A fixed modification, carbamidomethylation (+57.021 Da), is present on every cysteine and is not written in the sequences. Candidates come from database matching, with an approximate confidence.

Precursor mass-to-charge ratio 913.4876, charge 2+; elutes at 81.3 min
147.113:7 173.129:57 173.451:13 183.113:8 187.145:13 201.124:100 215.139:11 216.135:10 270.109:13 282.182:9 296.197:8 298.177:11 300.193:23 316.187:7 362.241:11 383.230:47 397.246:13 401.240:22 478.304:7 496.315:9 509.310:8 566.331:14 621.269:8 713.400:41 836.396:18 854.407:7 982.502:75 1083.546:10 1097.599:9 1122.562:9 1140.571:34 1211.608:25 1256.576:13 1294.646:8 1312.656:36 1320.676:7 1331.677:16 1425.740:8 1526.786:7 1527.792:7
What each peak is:
ion	m/z
y1	147.113
a2	173.129
b2-H2O	183.113
int TI-CO	187.145
b2	201.124
int TI	215.139
int SK	216.135
int PGD	270.109
b3-H2O	282.182
int TIT-H2O	298.177
b3	300.193
int TIT	316.187
y3	362.241
b4-H2O	383.230
b4	401.240
b5-H2O	496.315
y4	509.310
y5	566.331
int PGDFGF	621.269
y6	713.400
y9	982.502
y10	1083.546
y11-H2O	1122.562
y11	1140.571
y12	1211.608
y13-H2O	1294.646
y13	1312.656
y14	1425.740
y15	1526.786
y15 13C	1527.792
Best candidate: TVVTITAGTPGDFGFSKK (confident, 99%)
Formula: C83H132N20O26
Bonds covered: 13 of 17
Protein's organism: Fusobacterium nucleatum
Residues the ladder does not order: T1-V2, P10-D12, S16-K17

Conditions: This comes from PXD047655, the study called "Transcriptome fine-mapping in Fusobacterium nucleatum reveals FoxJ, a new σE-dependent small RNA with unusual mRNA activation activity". The sample comes from Fusobacterium nucleatum subsp. nucleatum ATCC 23726. Conditions of this sample: strain: ATCC 23726; material: cells; genome: NZ_CP028109.1. Cleaved with trypsin. Instrument and fragmentation method: Orbitrap Fusion, HCD.